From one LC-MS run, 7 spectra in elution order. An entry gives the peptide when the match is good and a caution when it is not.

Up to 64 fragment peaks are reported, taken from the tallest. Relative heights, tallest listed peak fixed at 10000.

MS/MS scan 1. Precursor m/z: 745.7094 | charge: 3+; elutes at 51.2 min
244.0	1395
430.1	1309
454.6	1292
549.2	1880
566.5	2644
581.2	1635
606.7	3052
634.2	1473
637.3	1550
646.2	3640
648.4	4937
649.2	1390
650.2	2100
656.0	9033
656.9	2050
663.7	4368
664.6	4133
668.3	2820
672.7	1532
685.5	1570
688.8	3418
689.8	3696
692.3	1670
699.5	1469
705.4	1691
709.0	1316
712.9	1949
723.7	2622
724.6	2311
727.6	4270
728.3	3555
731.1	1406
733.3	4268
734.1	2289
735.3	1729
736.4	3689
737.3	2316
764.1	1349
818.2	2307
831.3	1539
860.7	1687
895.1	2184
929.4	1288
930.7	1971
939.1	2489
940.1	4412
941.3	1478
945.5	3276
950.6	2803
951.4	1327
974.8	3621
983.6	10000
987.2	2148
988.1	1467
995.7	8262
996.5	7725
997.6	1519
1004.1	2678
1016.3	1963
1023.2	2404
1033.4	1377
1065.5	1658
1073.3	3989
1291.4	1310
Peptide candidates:
* MLIN(+0.98)QHTLIFDGSTNPAHPK (prob. 35%)
* MLINQ(+0.98)HTLIFDGSTNPAHPK (prob. 20%)
* MLINQHTLIFDGSTN(+0.98)PAHPK (prob. 5%)
The site of the modification is ambiguous.
Measured neutral mass: 2234.106 Da
Annotated peaks, taking the likeliest candidate: y2 (244.0) | y5 (549.2) | b10(2+) (606.7) | b13-H2O(2+) (727.6) | b13(2+) (736.4) | y15(2+) (818.2) | b9 (1065.5)

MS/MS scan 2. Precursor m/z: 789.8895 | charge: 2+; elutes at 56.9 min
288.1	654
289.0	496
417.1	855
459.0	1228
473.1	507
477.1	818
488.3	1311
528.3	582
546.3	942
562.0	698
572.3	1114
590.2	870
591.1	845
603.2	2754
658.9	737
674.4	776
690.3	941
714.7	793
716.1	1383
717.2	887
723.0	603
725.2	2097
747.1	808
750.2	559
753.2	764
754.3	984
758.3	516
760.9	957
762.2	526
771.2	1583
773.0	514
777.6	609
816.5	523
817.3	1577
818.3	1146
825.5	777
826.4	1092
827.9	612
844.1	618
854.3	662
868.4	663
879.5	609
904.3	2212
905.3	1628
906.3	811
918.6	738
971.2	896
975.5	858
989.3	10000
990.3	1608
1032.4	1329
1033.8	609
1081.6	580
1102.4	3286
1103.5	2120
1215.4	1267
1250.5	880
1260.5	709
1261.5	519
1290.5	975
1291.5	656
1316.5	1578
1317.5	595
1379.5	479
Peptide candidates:
* VVESMQSTLDAEIR at M+1 (prob. 40%)
Measured neutral mass: 1577.764 Da (M+1 peak)
Annotated peaks: y2 (288.1) | y3 (417.1) | y4 (488.3) | b5-H2O (528.3) | b5 (546.3) | y5 (603.2) | b6 (674.4) | y12(2+) (690.3) | y6 (716.1) | y7 (817.3) | b8-H2O (844.1) | y8 (904.3) | y8 13C (905.3) | b9 (975.5) | y9 (1032.4) | y11 (1250.5) | b12 (1290.5) | b12 13C (1291.5) | y12 (1379.5)

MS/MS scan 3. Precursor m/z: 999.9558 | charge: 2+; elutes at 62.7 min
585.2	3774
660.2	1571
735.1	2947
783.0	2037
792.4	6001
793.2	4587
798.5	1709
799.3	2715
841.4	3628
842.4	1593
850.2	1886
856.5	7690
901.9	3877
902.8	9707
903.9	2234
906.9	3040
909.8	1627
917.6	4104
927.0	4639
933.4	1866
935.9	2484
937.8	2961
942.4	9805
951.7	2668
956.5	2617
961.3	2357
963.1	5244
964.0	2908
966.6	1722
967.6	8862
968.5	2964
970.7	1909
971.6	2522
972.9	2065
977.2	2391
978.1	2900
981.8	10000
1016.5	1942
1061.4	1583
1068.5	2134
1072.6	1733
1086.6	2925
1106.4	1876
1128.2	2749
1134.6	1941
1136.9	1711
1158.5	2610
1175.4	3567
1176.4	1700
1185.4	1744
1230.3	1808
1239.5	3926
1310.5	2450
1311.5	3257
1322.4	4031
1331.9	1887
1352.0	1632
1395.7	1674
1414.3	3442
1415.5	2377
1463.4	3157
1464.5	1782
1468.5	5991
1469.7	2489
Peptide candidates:
* DGDKN(+0.98)NDGRIDFDEFLK (prob. 75%)
* DGDKNN(+0.98)DGRIDFDEFLK (prob. 20%)
The site of the modification is ambiguous.
Measured neutral mass: 1997.897 Da
Annotated peaks, taking the likeliest candidate: y13(2+) (792.4) | y6 (798.5) | b8-H2O (799.3) | y14(2+) (856.5) | b16(2+) (927.0) | y16(2+) (942.4) | b10-H2O (1068.5) | y10 (1239.5) | b13 (1463.4) | b13 13C (1464.5) | y12 (1468.5) | y12 13C (1469.7)

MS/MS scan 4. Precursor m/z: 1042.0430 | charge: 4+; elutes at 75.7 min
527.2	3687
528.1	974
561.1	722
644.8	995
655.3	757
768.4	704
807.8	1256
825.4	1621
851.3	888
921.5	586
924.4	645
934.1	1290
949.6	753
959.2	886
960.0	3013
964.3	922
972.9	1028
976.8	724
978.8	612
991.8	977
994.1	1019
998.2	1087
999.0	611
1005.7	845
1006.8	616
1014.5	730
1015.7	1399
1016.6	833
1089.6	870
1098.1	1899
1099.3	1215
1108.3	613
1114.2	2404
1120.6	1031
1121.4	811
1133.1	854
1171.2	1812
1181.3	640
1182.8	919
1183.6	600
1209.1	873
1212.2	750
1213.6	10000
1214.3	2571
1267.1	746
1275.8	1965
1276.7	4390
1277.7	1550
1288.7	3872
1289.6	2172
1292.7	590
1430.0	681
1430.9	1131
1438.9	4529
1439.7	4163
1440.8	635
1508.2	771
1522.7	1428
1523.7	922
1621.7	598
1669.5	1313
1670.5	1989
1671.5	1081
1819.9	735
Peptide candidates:
* QLMEEAKEPAFPELKPNLEPMQPEVPAPVVGLQPPASR at M+1 (prob. 85%)
Measured neutral mass: 4164.143 Da (M+1 peak)
Annotated peaks: y5 (527.2) | y5 13C (528.1) | y11(2+) (561.1) | y13(2+) (644.8) | y6 (655.3) | y7 (768.4) | b14(2+) or y16(2+) (807.8) | y8 (825.4) | y24(3+) or b22(3+) (851.3) | y9 (924.4) | b8 (959.2) | b25(3+) (960.0) | y27(3+) (964.3) | b26(3+) (991.8) | b27(3+) (1015.7) | b30(3+) (1114.2) | y11 (1120.6) | y11 13C (1121.4) | b31(3+) (1133.1) | b33(3+) (1213.6) | y13 (1288.7) | y13 13C (1289.6) | b25(2+) (1438.9) | b27(2+) (1522.7) | b30(2+) (1670.5)

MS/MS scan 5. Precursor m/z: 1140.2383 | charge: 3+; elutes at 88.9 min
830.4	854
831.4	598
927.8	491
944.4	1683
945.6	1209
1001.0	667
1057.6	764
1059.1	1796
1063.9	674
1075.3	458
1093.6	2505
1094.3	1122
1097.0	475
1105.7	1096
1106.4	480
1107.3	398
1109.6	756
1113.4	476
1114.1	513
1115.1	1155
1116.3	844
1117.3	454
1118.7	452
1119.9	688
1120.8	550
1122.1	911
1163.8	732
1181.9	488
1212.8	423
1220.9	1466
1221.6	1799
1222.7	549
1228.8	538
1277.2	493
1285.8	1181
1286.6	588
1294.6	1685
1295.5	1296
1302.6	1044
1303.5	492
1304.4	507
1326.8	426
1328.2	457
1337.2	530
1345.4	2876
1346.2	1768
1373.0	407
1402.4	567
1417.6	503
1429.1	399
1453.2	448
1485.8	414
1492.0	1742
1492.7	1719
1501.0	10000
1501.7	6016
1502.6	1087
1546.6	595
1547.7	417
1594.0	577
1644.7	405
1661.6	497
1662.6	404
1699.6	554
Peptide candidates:
* MTGQPTITFPISHTMLDEDGTSLNSSILAALR at M+1 (prob. 75%)
* MTGQ(+0.98)PTITFPISHTMLDEDGTSLNSSILAALR (prob. 15%)
The extra dalton could be deamidation or an isotope peak.
Measured neutral mass: 3417.693 Da (M+1 peak)
Annotated peaks, taking the likeliest candidate: y8 (830.4) | y9 (944.4) | y10 (1057.6) | y23(2+) (1221.6) | b24(2+) or y24(2+) (1294.6) | y13 (1302.6) | y13 13C (1303.5) | y25(2+) (1345.4) | y14 (1417.6) | y28(2+) (1501.0) | y15 (1546.6) | y15 13C (1547.7) | y16-NH3 (1644.7)

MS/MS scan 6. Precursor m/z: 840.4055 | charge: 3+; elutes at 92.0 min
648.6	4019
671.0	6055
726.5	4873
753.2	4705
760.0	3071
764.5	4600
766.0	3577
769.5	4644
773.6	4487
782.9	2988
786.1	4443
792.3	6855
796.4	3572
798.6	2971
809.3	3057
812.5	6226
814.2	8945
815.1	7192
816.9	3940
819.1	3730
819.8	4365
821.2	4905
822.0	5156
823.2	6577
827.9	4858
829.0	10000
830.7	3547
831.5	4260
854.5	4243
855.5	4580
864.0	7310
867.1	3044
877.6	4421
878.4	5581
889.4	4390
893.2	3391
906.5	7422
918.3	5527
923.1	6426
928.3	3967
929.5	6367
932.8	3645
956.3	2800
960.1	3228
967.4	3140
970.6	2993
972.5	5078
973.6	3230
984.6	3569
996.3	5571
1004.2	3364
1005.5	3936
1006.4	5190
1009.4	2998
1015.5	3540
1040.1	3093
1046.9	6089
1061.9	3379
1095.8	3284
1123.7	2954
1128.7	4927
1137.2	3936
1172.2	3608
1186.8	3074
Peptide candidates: not identified
Measured neutral mass: 2518.195 Da

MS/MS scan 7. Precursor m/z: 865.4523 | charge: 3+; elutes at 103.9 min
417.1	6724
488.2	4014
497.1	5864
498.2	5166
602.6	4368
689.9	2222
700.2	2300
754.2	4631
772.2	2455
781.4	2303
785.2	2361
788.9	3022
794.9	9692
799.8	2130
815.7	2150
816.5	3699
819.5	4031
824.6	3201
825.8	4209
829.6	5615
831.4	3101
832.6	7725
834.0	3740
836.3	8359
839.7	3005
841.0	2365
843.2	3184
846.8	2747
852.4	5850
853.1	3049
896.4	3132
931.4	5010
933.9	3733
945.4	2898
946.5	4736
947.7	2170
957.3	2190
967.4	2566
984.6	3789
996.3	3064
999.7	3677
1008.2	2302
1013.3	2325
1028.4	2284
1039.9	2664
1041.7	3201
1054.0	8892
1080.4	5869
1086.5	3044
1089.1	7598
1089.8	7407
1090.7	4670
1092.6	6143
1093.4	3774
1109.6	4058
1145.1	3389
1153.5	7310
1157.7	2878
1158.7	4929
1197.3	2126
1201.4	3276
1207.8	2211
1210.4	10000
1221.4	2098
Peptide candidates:
* YSSQLSQVQSLITNVESQLAEIR at M+1 (prob. 65%)
Measured neutral mass: 2593.335 Da (M+1 peak)
Annotated peaks: y3 (417.1) | y4 (488.2) | y7 (816.5) | y8 (945.4) | y18(2+) (1008.2) | b19(2+) (1054.0) | b20(2+) (1089.1) | b21(2+) (1153.5) | y10 (1158.7) | b22(2+) (1210.4) | b11 (1221.4)

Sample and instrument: Enzymatic digestion was performed using trypsin. Fragment ions were generated by CID. Low-resolution MS/MS; allow 0.5 m/z on fragment masses.